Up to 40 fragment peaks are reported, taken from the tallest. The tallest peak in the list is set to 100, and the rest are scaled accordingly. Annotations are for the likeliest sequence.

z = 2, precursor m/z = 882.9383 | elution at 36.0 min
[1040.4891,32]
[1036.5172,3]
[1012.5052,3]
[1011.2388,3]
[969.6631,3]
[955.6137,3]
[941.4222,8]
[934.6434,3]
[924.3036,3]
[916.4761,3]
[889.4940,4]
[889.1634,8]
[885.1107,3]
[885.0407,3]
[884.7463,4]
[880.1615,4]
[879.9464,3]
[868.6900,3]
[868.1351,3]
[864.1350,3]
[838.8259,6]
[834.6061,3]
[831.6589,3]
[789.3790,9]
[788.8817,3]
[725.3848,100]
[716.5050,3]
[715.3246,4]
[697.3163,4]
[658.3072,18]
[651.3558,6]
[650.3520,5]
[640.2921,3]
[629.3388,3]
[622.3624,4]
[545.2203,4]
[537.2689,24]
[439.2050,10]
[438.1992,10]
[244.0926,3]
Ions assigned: y7 = 725.3848; b10 = 1040.4891; PPENV internal = 537.2689; b6 = 658.3072; PPEN internal = 438.1992; b9 = 941.4222; PPENVL internal = 650.3520; b7-H2O = 697.3163; b7 = 715.3246; b5 = 545.2203; b6-H2O = 640.2921; DQ internal = 244.0926
First choice: SVDQDLGPEVPPENVLG (0.90)
Calculated monoisotopic mass: 1763.8578 Da; Error: +2.4 ppm; Cleavages seen: 5 of 16; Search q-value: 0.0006; Measured neutral mass: 1763.862 Da; Order taken from the database: S1-D5, P8-E9, P11-G17

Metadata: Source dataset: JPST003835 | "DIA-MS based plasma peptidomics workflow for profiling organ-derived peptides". Sample origin: Mus musculus. The sample: material: cerebellum; extract: endogenous peptide extract. Prep note: protease digestion skipped. Instrument | timsTOF HT.